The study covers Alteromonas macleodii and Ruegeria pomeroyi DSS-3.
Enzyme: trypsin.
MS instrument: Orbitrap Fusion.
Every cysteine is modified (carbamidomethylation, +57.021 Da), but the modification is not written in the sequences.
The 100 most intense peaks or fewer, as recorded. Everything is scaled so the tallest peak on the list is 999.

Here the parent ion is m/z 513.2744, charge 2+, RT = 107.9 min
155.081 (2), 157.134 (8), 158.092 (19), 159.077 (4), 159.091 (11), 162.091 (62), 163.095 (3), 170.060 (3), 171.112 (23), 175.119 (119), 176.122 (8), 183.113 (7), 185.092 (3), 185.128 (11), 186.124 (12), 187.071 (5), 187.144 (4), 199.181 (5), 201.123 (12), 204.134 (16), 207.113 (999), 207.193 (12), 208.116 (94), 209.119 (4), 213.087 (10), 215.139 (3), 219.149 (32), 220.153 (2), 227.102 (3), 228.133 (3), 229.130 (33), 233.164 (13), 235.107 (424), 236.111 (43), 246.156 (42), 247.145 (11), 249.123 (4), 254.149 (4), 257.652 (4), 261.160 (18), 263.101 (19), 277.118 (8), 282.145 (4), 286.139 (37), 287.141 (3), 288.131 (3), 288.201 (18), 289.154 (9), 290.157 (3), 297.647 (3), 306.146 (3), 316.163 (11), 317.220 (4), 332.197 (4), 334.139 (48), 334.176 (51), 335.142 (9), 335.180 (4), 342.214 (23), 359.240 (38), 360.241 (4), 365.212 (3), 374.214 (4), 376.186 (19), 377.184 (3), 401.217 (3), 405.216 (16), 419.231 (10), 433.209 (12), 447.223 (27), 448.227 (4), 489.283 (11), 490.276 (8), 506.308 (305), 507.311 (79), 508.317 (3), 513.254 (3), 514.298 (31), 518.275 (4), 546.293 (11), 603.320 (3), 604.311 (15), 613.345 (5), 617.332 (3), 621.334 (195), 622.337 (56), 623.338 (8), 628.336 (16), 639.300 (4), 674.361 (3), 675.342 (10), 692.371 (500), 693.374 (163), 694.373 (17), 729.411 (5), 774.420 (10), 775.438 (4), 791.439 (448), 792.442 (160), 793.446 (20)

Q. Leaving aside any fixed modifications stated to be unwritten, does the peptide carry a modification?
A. No reportable modification.

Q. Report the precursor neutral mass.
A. Neutral mass: 1024.534 Da; formula: (m/z − 1.00728) × 2.

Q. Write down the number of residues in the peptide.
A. Number of residues: 9.

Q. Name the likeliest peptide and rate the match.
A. SFVADFLAR (99%)

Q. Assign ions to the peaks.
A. 175.12 [y1+]; 246.16 [y2+]; 359.24 [y3+]; 506.31 [y4+]; 621.33 [y5+]; 692.37 [y6+]; 791.44 [y7+]; 235.11 [b2+]; 334.18 [b3+]; 405.22 [b4+]; 158.09 [y1-NH3+]; 229.13 [y2-NH3+]; 342.21 [y3-NH3+]; 489.28 [y4-NH3+]; 603.32 [y5-H2O+]; 604.31 [y5-NH3+]; 674.36 [y6-H2O+]; 675.34 [y6-NH3+]; 774.42 [y7-NH3+]; 316.16 [b3-H2O+]; 207.11 [a2+]; 157.13 [internal-LA-CO]; 159.08 [internal-AD-CO]; 171.11 [internal-VA]; 185.13 [internal-LA]; 187.07 [internal-AD]; 219.15 [internal-FV-CO]; 233.16 [internal-FL-CO]; 247.15 [internal-FV]; 261.16 [internal-FL]; 263.10 [internal-DF]; 286.14 [internal-VAD]; 332.20 [internal-FLA]; 334.14 [internal-ADF]; 376.19 [internal-DFL]; 433.21 [internal-FVAD]; 447.22 [internal-ADFL]; 176.12 [y1+ 13C]; 208.12 [a2+ 13C]; 209.12 [a2+ 13C2]; 220.15 [internal-FV-CO 13C]; 236.11 [b2+ 13C]; 287.14 [internal-VAD 13C]; 335.14 [internal-ADF 13C]; 335.18 [b3+ 13C]; 360.24 [y3+ 13C]; 448.23 [internal-ADFL 13C]; 507.31 [y4+ 13C]; 508.32 [y4+ 13C2]; 622.34 [y5+ 13C]; 623.34 [y5+ 13C2]; 693.37 [y6+ 13C]; 694.37 [y6+ 13C2]; 792.44 [y7+ 13C]; 793.45 [y7+ 13C2]

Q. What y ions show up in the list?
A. y1, y2, y3, y4, y5, y6 and y7.